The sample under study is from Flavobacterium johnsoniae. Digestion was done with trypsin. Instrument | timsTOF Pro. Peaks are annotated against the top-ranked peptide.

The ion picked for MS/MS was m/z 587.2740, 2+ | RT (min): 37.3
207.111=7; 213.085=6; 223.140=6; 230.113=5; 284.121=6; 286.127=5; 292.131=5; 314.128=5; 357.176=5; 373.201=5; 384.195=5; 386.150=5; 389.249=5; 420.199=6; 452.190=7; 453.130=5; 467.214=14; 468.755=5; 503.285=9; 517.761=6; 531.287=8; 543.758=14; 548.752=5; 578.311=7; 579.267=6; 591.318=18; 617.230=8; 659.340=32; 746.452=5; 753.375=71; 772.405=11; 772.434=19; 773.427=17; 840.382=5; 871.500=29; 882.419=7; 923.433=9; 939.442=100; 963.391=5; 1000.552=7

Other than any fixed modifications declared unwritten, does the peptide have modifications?
Nope.

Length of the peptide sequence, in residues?
The peptide has 10 residues.

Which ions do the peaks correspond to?
939.442 y8; 753.375 y6; 543.758 y9^2+; 503.285 y4; 882.419 y7; 207.111 a2; 357.176 internal-NEL; 292.131 b3

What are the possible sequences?
SFGEYSNELK
Match confidence: 0.99

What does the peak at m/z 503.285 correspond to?
m/z 503.285, ion y4, the last 4 residues (NELK), charge 1+.